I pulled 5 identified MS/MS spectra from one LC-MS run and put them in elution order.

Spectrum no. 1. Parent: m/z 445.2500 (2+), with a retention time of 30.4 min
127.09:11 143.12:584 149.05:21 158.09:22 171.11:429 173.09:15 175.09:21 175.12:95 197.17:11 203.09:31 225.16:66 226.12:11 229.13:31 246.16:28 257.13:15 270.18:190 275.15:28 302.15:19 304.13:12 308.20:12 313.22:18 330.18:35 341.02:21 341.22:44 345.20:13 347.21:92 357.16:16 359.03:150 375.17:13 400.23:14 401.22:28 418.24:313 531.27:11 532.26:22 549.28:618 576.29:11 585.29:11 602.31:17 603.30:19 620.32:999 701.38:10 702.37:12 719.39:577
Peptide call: GIVAMATAR
Match probability: 0.99
Other possibilities: none close
Mods: none
Source protein: Probable imidazolonepropionase (AMDHD1, Q96NU7)
Identified fragments: 143.12: a(2), 158.09: y(1)-17, 171.11: b(2), 173.09: internal AT, 175.09: internal AM-28, 175.12: y(1), 203.09: internal AM, 229.13: y(2)-17, 246.16: y(2), 270.18: b(3), 275.15: y(5)(2+), 302.15: internal VAM, 304.13: internal MAT, 313.22: a(4), 330.18: y(3)-17, 341.22: b(4), 347.21: y(3), 375.17: internal AMAT, 400.23: y(4)-18, 401.22: y(4)-17, 418.24: y(4), 531.27: y(5)-18, 532.26: y(5)-17, 549.28: y(5), 602.31: y(6)-18, 603.30: y(6)-17, 620.32: y(6), 701.38: y(7)-18, 702.37: y(7)-17, 719.39: y(7)

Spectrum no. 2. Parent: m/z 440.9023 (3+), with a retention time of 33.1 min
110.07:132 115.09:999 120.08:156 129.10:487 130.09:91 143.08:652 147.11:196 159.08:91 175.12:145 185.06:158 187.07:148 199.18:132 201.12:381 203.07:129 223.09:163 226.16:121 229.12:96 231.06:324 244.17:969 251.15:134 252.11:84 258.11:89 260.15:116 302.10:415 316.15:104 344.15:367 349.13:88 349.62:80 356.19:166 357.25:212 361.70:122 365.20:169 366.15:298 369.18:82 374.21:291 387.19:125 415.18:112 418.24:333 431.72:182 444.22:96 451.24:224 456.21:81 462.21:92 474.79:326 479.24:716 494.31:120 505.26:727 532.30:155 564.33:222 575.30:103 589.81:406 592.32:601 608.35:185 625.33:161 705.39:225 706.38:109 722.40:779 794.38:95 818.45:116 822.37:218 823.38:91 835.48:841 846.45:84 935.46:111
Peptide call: AADDIINNHLPK
Match probability: 0.99
Other possibilities: none close
Mods: none
Source protein: Probable imidazolonepropionase (AMDHD1, Q96NU7)
Identified fragments: 110.07: imm(H), 115.09: a(2), 129.10: y(1)-18, 130.09: y(1)-17, 143.08: b(2), 147.11: y(1), 159.08: internal AD-28, 187.07: internal AD, 201.12: internal DI-28, 203.07: internal DD-28, 226.16: y(2)-18, 229.12: internal DI, 231.06: internal DD, 244.17: y(2), 251.15: internal HL, 252.11: internal NH, 258.11: b(3), 302.10: internal ADD, 344.15: internal DDI, 357.25: y(3), 361.70: y(6)(2+), 365.20: internal NHL, 366.15: internal NNH, 415.18: internal ADDI, 418.24: y(7)(2+), 474.79: y(8)(2+), 479.24: internal INNH, 494.31: y(4), 532.30: y(9)(2+), 589.81: y(10)(2+), 608.35: y(5), 625.33: y(11)(2+), 722.40: y(6), 818.45: y(7)-17, 835.48: y(7)

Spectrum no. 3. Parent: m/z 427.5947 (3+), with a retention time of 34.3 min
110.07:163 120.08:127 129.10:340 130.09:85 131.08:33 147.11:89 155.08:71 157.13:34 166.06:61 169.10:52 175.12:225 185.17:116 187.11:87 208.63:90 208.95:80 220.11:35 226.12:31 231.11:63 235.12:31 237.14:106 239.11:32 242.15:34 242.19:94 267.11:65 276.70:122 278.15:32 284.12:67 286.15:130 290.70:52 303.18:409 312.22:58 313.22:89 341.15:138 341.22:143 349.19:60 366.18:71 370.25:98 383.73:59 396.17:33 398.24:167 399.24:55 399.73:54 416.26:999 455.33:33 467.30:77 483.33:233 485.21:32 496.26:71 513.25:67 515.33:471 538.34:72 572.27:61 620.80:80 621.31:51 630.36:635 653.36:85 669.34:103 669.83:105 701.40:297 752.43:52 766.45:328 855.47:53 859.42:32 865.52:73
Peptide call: IKAIGPADVIQR
Match probability: 0.98
Other possibilities: none close
Mods: none
Source protein: Probable imidazolonepropionase (AMDHD1, Q96NU7)
Identified fragments: 155.08: internal GP, 169.10: internal PA, 175.12: y(1), 208.63: y(3)(2+), 226.12: internal GPA, 242.15: internal IQ, 242.19: b(2), 284.12: internal PAD, 286.15: y(2)-17, 290.70: b(6)(2+), 303.18: y(2), 313.22: b(3), 341.15: internal GPAD, 341.22: internal VIQ, 370.25: internal KAIG, 383.73: b(8)(2+), 399.24: y(3)-17, 399.73: y(7)(2+), 416.26: y(3), 455.33: a(5), 483.33: b(5), 515.33: y(4), 630.36: y(5), 701.40: y(6), 766.45: b(8), 855.47: y(8), 865.52: b(9)

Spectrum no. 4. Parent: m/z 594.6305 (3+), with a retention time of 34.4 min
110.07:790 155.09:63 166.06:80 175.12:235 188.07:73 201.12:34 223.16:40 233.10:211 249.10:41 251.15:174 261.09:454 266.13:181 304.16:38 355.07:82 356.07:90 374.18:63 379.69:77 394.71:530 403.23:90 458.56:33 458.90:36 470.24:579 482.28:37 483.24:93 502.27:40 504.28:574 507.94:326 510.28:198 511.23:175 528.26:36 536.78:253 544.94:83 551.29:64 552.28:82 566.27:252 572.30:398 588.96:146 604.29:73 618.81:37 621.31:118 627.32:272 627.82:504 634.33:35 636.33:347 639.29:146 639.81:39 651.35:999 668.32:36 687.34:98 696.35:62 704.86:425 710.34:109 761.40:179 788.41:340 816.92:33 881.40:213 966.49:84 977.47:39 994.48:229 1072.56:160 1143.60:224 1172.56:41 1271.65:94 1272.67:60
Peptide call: MEIHQAGGGIHFTVER
Match probability: 0.99
Other possibilities: none close
Mods: none
Source protein: Probable imidazolonepropionase (AMDHD1, Q96NU7)
Identified fragments: 110.07: imm(H), 175.12: y(1), 201.12: internal TV, 223.16: internal IH-28, 233.10: a(2), 251.15: internal IH, 261.09: b(2), 266.13: internal HQ, 304.16: y(2), 374.18: b(3), 394.71: y(6)(2+), 403.23: y(3), 470.24: y(13)(3+), 504.28: y(4), 507.94: y(14)(3+), 536.78: y(10)(2+), 566.27: b(11)(2+), 572.30: y(11)(2+), 588.96: precursor-17(3+), 627.32: y(12)-18(2+), 627.82: y(12)-17(2+), 634.33: y(5)-17, 636.33: y(12)(2+), 639.29: b(5), 639.81: b(12)(2+), 651.35: y(5), 704.86: y(13)(2+), 710.34: b(6), 761.40: y(14)(2+), 788.41: y(6), 816.92: y(15)-18(2+), 881.40: b(9), 966.49: a(10), 994.48: b(10), 1072.56: y(10), 1143.60: y(11), 1271.65: y(12)

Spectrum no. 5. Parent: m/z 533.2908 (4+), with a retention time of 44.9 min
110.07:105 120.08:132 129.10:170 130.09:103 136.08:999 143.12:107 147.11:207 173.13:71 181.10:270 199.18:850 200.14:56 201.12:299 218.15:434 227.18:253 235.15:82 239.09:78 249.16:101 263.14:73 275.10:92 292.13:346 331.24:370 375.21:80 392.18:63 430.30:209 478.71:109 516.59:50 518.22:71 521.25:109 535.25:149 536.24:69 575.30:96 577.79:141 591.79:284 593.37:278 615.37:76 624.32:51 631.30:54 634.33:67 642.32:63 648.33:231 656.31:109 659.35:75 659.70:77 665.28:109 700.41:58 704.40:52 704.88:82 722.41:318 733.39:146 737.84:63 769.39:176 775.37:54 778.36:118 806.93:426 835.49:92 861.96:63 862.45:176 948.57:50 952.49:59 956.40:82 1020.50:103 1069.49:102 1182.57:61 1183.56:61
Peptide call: LIYQFGGHHELIEYVIAK
Match probability: 0.99
Other possibilities: none close
Mods: none
Source protein: Probable imidazolonepropionase (AMDHD1, Q96NU7)
Identified fragments: 110.07: imm(H), 120.08: imm(F), 129.10: y(1)-18, 130.09: y(1)-17, 136.08: imm(Y), 147.11: y(1), 199.18: a(2), 200.14: y(2)-18, 201.12: y(2)-17, 218.15: y(2), 227.18: b(2), 235.15: internal YV-28, 263.14: internal YV, 292.13: internal YQ, 331.24: y(3), 392.18: internal EYV, 430.30: y(4), 591.79: b(10)(2+), 593.37: y(5), 648.33: b(11)(2+), 704.40: y(6)-18, 704.88: b(12)(2+), 722.41: y(6), 733.39: y(13)(2+), 769.39: b(13)(2+), 806.93: y(14)(2+), 835.49: y(7), 861.96: y(15)-18(2+), 862.45: y(15)-17(2+), 948.57: y(8), 952.49: y(16)(2+), 1182.57: b(10)

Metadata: Organism of origin: Homo sapiens. Fragmentation technique: HCD.